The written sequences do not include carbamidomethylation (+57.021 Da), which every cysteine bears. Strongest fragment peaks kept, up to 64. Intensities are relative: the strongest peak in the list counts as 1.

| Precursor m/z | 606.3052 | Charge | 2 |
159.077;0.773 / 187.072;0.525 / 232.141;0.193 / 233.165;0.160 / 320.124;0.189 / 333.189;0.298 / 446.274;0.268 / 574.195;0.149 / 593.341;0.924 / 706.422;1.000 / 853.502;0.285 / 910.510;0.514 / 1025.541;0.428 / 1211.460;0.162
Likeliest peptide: DADGFLFITGR
Confidence: confident
Close rivals: none
Modifications: none | Molecular formula: C55H82N14O17 | Share of listed intensity explained: 92% | Bonds covered: 8 of 10 | Species: Ramazzottius varieornatus | Residues the ladder does not order: D1-A2, G10-R11
Ion assignments:
- 159.077: a2
- 187.072: b2
- 232.141: y2
- 320.124: int(DGF)
- 333.189: y3
- 446.274: y4
- 593.341: y5
- 706.422: y6
- 853.502: y7
- 910.510: y8
- 1025.541: y9

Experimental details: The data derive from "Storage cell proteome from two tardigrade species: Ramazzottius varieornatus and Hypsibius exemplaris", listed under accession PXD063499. The study covers Ramazzottius varieornatus and Hypsibius exemplaris. Recorded for this sample: material: storage cells; treatment: starved 48 h. Enzyme used for proteolysis: trypsin. Fragmentation by HCD; spectra measured on Orbitrap Exploris 480.